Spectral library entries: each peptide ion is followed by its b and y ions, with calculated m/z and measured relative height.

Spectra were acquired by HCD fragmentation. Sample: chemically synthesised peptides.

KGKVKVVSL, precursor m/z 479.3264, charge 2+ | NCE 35
132.10 : 35 "y(1)"
186.12 : 14 "b(2)"
219.13 : 100 "y(2)"
314.22 : 13 "b(3)"
318.20 : 6 "y(3)"
320.73 : 11 "b(6)^2+"
370.26 : 29 "b(7)^2+"
413.29 : 26 "b(4)"
413.78 : 20 "b(8)^2+"
415.28 : 4 "y(8)^2+"
541.38 : 17 "b(5)"
545.37 : 12 "y(5)"
640.45 : 40 "b(6)"
644.43 : 9 "y(6)"
739.52 : 51 "b(7)"
772.53 : 7 "y(7)"
826.55 : 7 "b(8)"
829.55 : 31 "y(8)"

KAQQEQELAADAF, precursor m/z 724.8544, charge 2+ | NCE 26
166.09 : 26 "y(1)"
200.14 : 5 "b(2)"
237.12 : 44 "y(2)"
328.20 : 8 "b(3)"
352.15 : 12 "y(3)"
421.70 : 19 "b(7)^2+"
423.19 : 7 "y(4)"
456.26 : 4 "b(4)"
478.25 : 51 "b(8)^2+"
494.22 : 7 "y(5)"
513.76 : 100 "b(9)^2+"
549.28 : 35 "b(10)^2+"
585.30 : 10 "b(5)"
606.80 : 70 "b(11)^2+"
607.31 : 29 "y(6)"
642.31 : 23 "b(12)^2+"
713.36 : 17 "b(6)"
842.40 : 56 "b(7)"
955.48 : 63 "b(8)"
1026.52 : 46 "b(9)"
1097.56 : 32 "b(10)"
1212.59 : 23 "b(11)"
1283.62 : 7 "b(12)"

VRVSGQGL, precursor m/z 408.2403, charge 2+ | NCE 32
132.10 : 93 "y(1)"
189.12 : 74 "y(2)"
250.15 : 2 "b(5)^2+"
256.18 : 25 "b(2)"
314.18 : 5 "b(6)^2+"
342.69 : 6 "b(7)^2+"
355.25 : 8 "b(3)"
442.28 : 24 "b(4)"
499.30 : 60 "b(5)"
627.36 : 100 "b(6)"
684.38 : 80 "b(7)"
716.40 : 3 "y(7)"

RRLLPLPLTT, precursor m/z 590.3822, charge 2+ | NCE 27
120.07 : 8 "y(1)"
221.11 : 19 "y(2)"
313.21 : 4 "b(2)"
375.26 : 21 "b(6)^2+"
423.79 : 24 "b(7)^2+"
426.29 : 5 "b(3)"
431.25 : 35 "y(4)"
480.33 : 63 "b(8)^2+"
530.85 : 100 "b(9)^2+"
539.38 : 13 "b(4)"
641.39 : 12 "y(6)"
749.51 : 29 "b(6)"
754.47 : 7 "y(7)"
959.65 : 11 "b(8)"

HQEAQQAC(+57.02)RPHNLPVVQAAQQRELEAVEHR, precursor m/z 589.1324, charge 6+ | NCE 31
156.59 : 6 "y(2)^2+"
175.12 : 37 "y(1)"
266.12 : 17 "b(2)"
270.65 : 9 "y(4)^2+"
306.17 : 9 "y(5)^2+"
312.18 : 59 "y(2)"
361.66 : 4 "b(6)^2+"
395.17 : 9 "b(3)"
441.22 : 52 "y(3)"
448.54 : 24 "b(11)^3+"
466.20 : 19 "b(4)"
486.55 : 100 "b(12)^3+"
512.93 : 4 "y(13)^3+"
524.25 : 76 "b(13)^3+"
540.29 : 22 "y(4)"
555.25 : 6 "b(9)^2+"
556.60 : 19 "b(14)^3+"
588.64 : 7 "y(15)^3+"
589.62 : 76 "b(15)^3+"
594.26 : 13 "b(5)"
603.78 : 7 "b(10)^2+"
611.33 : 30 "y(5)"
622.64 : 15 "b(16)^3+"
633.83 : 19 "y(10)^2+"
654.02 : 28 "y(17)^3+"
665.33 : 19 "b(17)^3+"
672.30 : 44 "b(11)^2+"
689.01 : 13 "b(18)^3+"
697.86 : 46 "y(11)^2+"
722.32 : 11 "b(6)"
729.33 : 56 "b(12)^2+"
733.38 : 54 "y(12)^2+"
740.37 : 15 "y(6)"
755.37 : 6 "b(20)^3+"
768.90 : 74 "y(13)^2+"
785.87 : 63 "b(13)^2+"
832.93 : 52 "y(14)^2+"
882.46 : 57 "y(15)^2+"
883.93 : 28 "b(15)^2+"
932.00 : 11 "y(16)^2+"
933.46 : 22 "b(16)^2+"
980.52 : 11 "y(17)^2+"
997.49 : 9 "b(17)^2+"

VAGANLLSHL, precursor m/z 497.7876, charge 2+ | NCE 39
132.10 : 2 "y(1)"
171.11 : 61 "b(2)"
228.13 : 43 "b(3)"
269.16 : 94 "y(2)"
299.17 : 7 "b(4)"
356.19 : 100 "y(3)"
469.28 : 38 "y(4)"
582.36 : 14 "y(5)"
696.40 : 11 "y(6)"
767.44 : 5 "y(7)"
824.46 : 24 "y(8)"
895.50 : 16 "y(9)"